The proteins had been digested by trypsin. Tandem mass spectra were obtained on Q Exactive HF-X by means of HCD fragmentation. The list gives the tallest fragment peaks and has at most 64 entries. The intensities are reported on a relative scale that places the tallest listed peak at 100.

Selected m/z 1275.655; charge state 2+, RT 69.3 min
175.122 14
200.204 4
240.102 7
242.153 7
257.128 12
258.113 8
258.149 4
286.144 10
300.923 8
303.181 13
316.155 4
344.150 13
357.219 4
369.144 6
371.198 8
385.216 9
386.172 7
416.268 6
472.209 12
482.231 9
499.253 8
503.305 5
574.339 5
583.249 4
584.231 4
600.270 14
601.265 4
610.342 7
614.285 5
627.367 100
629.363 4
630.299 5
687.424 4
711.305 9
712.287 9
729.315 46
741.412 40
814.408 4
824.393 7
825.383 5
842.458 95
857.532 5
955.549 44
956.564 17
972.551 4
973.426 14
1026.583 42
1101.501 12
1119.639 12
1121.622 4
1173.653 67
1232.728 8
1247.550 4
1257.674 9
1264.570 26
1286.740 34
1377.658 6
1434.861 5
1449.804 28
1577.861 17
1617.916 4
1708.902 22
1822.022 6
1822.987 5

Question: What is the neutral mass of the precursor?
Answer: Evaluating 2 × (m/z − 1.00728) gives 2549.295 Da.

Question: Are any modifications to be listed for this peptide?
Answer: No, none to report.

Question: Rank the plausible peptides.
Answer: DDIQQEIMQYIFAITNPNLQR, 0.99

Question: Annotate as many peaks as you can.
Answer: {"627.367": "y5", "842.458": "y7", "1173.653": "y10", "729.315": "b6", "955.549": "y8", "1026.583": "y9", "741.412": "y6", "1286.740": "y11", "1449.804": "y12", "1264.570": "b10", "1708.902": "y14", "1577.861": "y13", "600.270": "b5", "175.122": "y1", "344.150": "b3", "303.181": "y2", "472.209": "b4", "257.128": "internal QQ", "1101.501": "b9", "712.287": "b6-NH3", "711.305": "b6-H2O", "258.113": "internal QE", "371.198": "internal QEI", "386.172": "internal QQE", "242.153": "internal IQ", "240.102": "internal QE-H2O", "610.342": "y5-NH3", "824.393": "b7-H2O", "1377.658": "b11", "416.268": "y3", "1247.550": "b10-NH3", "583.249": "b5-NH3", "316.155": "a3"}

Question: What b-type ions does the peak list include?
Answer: b3, b4, b5, b6, b9, b10 and b11.

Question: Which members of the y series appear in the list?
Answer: y1, y2, y3, y5, y6, y7, y8, y9, y10, y11, y12, y13 and y14.